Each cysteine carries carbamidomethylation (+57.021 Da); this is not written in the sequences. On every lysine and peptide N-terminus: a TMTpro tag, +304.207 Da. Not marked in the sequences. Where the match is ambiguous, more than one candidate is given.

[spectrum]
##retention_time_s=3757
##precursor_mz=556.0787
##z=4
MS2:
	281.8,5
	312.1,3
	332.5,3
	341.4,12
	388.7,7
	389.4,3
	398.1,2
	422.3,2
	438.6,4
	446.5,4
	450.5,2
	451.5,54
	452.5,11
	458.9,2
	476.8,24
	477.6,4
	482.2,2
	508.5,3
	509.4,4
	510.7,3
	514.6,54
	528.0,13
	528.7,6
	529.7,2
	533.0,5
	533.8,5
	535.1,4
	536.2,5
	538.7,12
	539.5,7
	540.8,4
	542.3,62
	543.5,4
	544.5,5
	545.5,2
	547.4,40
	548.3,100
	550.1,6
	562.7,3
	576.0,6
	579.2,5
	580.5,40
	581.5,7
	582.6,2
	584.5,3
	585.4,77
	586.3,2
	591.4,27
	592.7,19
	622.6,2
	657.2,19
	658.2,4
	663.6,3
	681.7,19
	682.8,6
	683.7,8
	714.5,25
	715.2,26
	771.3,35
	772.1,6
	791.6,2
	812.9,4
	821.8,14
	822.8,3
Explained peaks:
y1 +K 451.5
y2 +E 580.5
y3 +T 681.7
y3++ 341.4
b2 +GF 509.4
b3 +L 622.6
b4++ +K 528.0
b5++ +E 592.7
b6++ +E 657.2
b7++ +D 714.5
b8++ +L 771.3
b9++ +T 821.8
y1 isotope 452.5
y2 isotope 581.5
y3 isotope 682.8
Sequences that fit: {"GFLKEEDLTEK": "almost certain"}
Mods: only the fixed ones
Formula: C82[13C]21H168N16[15N]6O30
Calculated monoisotopic mass: 2220.2823 Da
Precursor mass error: +1.5 ppm
Backbone bonds with an ion: 9 of 10
Protein match: Cystathionine beta-synthase (CBS, P35520)
Position in protein: 395-405
Organism: Homo sapiens
Residues the ladder does not order: G1-F2

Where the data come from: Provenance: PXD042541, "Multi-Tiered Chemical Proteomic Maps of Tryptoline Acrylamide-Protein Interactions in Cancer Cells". In terms of species, the sample is from Homo sapiens. The study maps protein targets of stereochemically defined, alkyne-tagged tryptoline acrylamide electrophiles (stereoprobes) in human cancer cells. It combines protein-directed and cysteine-directed activity-based protein profiling of compound-treated cells. Each run appears to combine several compound treatments in one multiplexed sample. Sample conditions: strain: Ramos; material: cells. Proteolytic enzyme: trypsin. Method used for fragmentation: CID. Low-resolution MS/MS; allow 0.5 m/z on fragment masses.